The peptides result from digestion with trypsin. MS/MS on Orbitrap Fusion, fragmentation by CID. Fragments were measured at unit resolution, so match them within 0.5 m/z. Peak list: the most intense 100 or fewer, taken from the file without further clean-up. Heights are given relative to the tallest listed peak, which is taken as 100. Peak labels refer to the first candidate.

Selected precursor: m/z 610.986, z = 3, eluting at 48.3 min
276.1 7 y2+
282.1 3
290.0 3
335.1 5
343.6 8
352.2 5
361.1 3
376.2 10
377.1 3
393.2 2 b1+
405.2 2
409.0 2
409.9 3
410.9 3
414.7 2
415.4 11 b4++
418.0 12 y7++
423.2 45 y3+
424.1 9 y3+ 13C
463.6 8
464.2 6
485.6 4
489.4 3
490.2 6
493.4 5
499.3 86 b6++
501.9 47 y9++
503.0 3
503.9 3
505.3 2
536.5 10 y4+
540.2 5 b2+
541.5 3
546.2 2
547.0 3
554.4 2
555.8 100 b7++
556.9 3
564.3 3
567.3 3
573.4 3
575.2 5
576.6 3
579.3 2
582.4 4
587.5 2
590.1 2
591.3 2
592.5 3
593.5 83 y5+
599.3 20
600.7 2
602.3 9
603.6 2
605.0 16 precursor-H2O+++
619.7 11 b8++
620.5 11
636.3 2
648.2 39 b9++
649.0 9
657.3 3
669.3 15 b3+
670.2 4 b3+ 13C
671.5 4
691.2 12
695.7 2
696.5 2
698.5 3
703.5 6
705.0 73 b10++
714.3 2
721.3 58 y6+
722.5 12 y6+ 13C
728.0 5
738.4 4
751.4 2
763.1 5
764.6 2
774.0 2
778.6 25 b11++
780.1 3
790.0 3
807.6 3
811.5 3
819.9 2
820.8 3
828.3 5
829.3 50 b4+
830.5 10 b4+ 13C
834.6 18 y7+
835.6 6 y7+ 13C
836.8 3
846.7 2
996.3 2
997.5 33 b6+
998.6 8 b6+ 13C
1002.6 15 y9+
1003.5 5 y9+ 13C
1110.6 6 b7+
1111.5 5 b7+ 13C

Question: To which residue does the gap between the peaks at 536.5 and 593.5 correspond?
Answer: The interval measures 57.0 and matches glycine (G), residue mass 57.0.

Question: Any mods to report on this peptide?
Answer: Affirmative: a TMT 6/10/11-plex tag on the N-terminus and carbamidomethylation on C4.

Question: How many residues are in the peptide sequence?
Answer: Residue count: 13.

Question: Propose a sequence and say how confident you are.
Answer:
* [TMT6plex]-YFEC[Carbamidomethyl]PALQGIFTR 99%

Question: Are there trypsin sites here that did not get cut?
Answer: Count: 0.

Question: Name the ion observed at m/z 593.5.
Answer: The ion y5+ accounts for m/z 593.5: the last 5 residues (GIFTR), charge 1+.